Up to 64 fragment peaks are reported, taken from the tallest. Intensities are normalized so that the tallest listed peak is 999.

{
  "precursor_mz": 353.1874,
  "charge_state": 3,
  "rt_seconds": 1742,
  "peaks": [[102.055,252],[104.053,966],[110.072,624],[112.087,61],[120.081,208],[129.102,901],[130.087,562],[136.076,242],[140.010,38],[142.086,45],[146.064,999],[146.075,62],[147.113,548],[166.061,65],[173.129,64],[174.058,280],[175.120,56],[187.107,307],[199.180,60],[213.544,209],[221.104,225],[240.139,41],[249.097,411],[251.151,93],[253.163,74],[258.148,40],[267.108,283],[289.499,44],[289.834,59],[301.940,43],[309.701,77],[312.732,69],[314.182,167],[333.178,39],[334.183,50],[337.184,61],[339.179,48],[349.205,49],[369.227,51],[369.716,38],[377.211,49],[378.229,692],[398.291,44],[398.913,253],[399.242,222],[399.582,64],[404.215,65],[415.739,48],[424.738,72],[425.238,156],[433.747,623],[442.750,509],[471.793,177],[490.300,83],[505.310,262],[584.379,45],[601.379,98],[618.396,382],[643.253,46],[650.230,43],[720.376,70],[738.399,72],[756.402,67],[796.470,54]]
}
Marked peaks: 102.055 is E immonium, 104.053 is M immonium, 110.072 is H immonium, 112.087 is R-NH3 immonium, 129.102 is y1-H2O, 130.087 is y1-NH3, 146.064 is a1, 147.113 is y1, 174.058 is b1, 249.097 is internal-EH-H2O, 251.151 is internal-HI, 267.108 is internal-EH, 309.701 is y5++, 349.205 is y3, 369.227 is y6-H2O++, 369.716 is y6-NH3++, 378.229 is y6++, 433.747 is y7-H2O++, 442.750 is y7++, 505.310 is y4, 618.396 is y5
Putative IDs:
* (+42.01)-MEHIRTTK (prob. 99%)
Mods: acetylation on the N-terminus; Chemical formula: C44H76N14O14S; Error: +1.7 ppm; Cleavages seen: 6 of 7; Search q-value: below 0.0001; Source protein: Phosphatidylinositol-3,5-bisphosphate 3-phosphatase MTMR6 (Mtmr6, Q8VE11); Position in protein: 1-8; Taxon: Mus musculus; Measured neutral mass: 1056.540 Da; Stretches of unproven order: none

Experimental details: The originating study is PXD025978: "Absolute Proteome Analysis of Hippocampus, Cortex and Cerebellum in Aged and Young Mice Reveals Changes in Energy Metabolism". Sample origin: Mus musculus. Recorded for this sample: strain: C57BL/10J; extract: SDS lysate, MED FASP LysC and trypsin digest. The sample was digested using trypsin. Instrument and fragmentation method: Q Exactive HF, HCD.